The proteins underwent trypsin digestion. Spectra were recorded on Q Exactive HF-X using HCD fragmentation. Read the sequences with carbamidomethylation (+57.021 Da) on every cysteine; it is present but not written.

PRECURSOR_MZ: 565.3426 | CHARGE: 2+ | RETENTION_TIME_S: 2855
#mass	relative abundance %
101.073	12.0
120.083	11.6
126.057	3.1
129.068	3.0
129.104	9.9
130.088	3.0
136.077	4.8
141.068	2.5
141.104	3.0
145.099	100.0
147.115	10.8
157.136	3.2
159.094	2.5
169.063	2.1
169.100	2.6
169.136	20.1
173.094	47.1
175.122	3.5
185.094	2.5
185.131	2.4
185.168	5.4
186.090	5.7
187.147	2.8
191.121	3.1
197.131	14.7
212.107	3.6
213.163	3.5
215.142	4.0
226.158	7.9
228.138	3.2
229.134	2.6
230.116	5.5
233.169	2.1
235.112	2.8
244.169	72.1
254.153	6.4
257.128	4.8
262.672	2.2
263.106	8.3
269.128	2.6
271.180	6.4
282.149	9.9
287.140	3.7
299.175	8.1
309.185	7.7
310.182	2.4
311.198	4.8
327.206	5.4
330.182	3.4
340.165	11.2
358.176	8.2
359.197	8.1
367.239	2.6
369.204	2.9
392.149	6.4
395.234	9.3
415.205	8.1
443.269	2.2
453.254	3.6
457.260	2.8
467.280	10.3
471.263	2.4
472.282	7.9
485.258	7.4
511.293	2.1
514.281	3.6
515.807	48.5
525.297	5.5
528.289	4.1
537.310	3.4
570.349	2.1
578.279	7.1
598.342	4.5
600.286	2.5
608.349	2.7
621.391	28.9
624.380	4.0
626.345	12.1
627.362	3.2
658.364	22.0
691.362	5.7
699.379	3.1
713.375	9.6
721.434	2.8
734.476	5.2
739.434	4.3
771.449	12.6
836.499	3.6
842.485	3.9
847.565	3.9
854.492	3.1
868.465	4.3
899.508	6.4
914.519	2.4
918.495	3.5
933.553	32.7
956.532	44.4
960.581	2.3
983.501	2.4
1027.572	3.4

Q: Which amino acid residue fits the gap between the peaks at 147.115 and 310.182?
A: Gap of 163.067 observed, consistent with residue mass 163.063 for tyrosine (Y).

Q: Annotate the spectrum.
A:
515.807 → y9++
933.553 → y8
169.136 → a2
197.131 → b2
147.115 → y1
467.280 → y8++
129.104 → y1-H2O
136.077 → immonium Y
836.499 → y7
537.310 → y4
130.088 → y1-NH3
310.182 → y2

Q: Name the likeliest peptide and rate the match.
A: VPPSLVNIYK, probability 99%
Likely interfering peptide: TAGGAIWLDPK/2 at m/z 564.81, with b2 173.094, b3 230.116, y2 244.169, b4 287.140, b5 358.176, y3 359.197, b6 471.263, y4 472.282, y5 658.364, y6 771.449, y7 842.485, y8 899.508, y9 956.532, y10 1027.572